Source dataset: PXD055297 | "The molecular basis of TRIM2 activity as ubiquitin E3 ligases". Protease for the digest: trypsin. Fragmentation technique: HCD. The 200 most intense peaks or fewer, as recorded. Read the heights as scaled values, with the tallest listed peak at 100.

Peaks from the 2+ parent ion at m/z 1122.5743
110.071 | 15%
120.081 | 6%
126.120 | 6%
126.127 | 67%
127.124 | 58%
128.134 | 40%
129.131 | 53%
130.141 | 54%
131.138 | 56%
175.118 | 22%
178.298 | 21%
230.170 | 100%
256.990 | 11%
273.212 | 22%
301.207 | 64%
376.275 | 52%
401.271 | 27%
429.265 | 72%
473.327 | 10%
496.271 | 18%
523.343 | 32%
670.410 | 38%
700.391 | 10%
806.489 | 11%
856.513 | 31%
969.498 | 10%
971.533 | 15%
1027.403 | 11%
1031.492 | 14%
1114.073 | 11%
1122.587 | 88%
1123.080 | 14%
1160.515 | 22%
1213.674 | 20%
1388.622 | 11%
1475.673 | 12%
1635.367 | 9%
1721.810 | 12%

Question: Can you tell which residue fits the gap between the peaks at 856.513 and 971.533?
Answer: The gap equals 115.020 and corresponds to aspartate (D), which has a residue mass of 115.027.

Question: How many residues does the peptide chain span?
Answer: Peptide length = 16 residues.

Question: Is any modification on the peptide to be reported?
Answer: Yes, the peptide carries a TMT 6/10/11-plex tag on the N-terminus and a TMT 6/10/11-plex tag on K16.

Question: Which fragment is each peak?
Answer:
immonium F 120.081
reporter ion 126.120
reporter ion 126.127
reporter ion 127.124
reporter ion 128.134
reporter ion 129.131
reporter ion 130.141
reporter ion 131.138
whole tag 230.170
a1 273.212
b1 301.207
y1 376.275
a2 401.271
b2 429.265
y2 523.343
y3 670.410
b5 700.391
y5 856.513
y6 971.533
b8 1031.492
prec-NH3++ 1114.073
b9 1160.515
y8 1213.674
b11 1388.622
b12 1475.673
b14 1721.810

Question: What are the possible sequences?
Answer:
1. [TMT6plex]-AQPSSSEDELDSVFFK[TMT6plex], 99%

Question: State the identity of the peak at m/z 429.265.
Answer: m/z 429.265 represents b2, namely the first 2 residues (AQ), charge 1+.

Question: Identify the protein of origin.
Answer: Rho GTPase-activating protein 21 (Arhgap21, Q6DFV3, Mus musculus), residues 1422 to 1437.